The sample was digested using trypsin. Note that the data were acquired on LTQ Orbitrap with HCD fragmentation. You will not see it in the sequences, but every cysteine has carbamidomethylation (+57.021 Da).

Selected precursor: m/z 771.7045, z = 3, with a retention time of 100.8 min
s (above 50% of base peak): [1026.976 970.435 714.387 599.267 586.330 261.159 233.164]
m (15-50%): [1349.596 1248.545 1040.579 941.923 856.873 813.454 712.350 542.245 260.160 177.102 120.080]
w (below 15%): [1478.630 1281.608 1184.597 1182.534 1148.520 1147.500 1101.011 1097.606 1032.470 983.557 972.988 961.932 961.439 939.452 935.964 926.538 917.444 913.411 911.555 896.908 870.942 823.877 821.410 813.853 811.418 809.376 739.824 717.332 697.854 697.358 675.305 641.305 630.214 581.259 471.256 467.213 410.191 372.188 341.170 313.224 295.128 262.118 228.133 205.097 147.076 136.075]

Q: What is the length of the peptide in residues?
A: Its length is 20 residues.

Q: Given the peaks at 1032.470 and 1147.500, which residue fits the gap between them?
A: A gap of 115.030 fits aspartate (D), residue mass 115.027.

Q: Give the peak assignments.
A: imm F = 120.080; int. IGG = 228.133; a2 = 233.164; b2 = 261.159; y2 = 295.128; y11 2+ = 675.305; y5 = 717.332; y12 2+ = 739.824; y14 2+ = 856.873; y15 2+ = 913.411; y7 = 917.444; y16 2+ = 941.923; y17 2+ = 970.435; y18 2+ = 1026.976; y8 = 1032.470; y9 = 1147.500; y10 = 1248.545; y11 = 1349.596; y12 = 1478.630

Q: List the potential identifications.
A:
* LFIGGLSFETTDDSLREHFE: 99%

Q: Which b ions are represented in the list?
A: b2.

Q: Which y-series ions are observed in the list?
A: y2, y5, y7, y8, y9, y10, y11, y12, y14, y15, y16, y17 and y18.

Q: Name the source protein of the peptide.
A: Heterogeneous nuclear ribonucleoprotein A3 (HNRNPA3, P51991), residues 37 to 56.